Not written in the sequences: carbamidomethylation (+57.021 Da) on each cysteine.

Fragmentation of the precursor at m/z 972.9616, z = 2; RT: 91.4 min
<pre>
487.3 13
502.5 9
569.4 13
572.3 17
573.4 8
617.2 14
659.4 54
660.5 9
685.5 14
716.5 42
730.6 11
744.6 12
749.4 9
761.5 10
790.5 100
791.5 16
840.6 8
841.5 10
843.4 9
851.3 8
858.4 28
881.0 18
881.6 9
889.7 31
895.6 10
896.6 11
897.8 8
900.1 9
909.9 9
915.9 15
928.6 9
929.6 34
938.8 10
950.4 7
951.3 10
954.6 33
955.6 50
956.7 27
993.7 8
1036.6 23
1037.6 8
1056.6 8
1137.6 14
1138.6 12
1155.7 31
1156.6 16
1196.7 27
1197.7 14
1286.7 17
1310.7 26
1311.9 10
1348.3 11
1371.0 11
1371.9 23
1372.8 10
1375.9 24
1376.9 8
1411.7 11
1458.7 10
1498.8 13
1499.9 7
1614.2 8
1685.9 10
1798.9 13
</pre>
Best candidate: AIFDSTNCFVMGDNLLK
Conf.: secure, 99%
Formula: C85H133N21O27S2
Calculated mass: 1943.9121 Da
Mass error: -1.8 ppm
Matched intensity: 46%
Bonds covered: 12 of 16
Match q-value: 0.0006
Taxon: Myxococcus xanthus
Specificity: one end was not made by the enzyme
Order not shown by the fragments: A1-I2, F3-D4, G12-D13, N14-L15
Ions assigned:
487.3	y4
659.4	y6
660.5	y6 isotope
749.4	b7
790.5	y7
791.5	y7 isotope
881.0	y15^2
889.7	y8
1036.6	y9
1037.6	y9 isotope
1056.6	b9
1137.6	b10-H2O
1155.7	b10
1156.6	b10 isotope
1196.7	y10
1197.7	y10 isotope
1286.7	b11
1310.7	y11
1411.7	y12
1458.7	b13
1498.8	y13
1499.9	y13 isotope
1685.9	b15
1798.9	b16

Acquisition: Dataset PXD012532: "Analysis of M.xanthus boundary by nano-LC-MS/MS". This sample is of Myxococcus xanthus DK 1622 origin. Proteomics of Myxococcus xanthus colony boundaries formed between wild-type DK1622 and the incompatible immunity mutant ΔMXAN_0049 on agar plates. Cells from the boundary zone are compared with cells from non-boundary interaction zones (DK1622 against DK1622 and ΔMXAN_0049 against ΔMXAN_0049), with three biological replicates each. The sample: strain: DK1622; material: colony cells from interaction zone; medium: CTT agar (1.5%); pairing: wild type with wild type (non-boundary); genotype: wild type. Digested with trypsin. The fragmentation method was CID, and the measurements were made on LTQ Orbitrap Velos. Fragment tolerance: 0.5 m/z.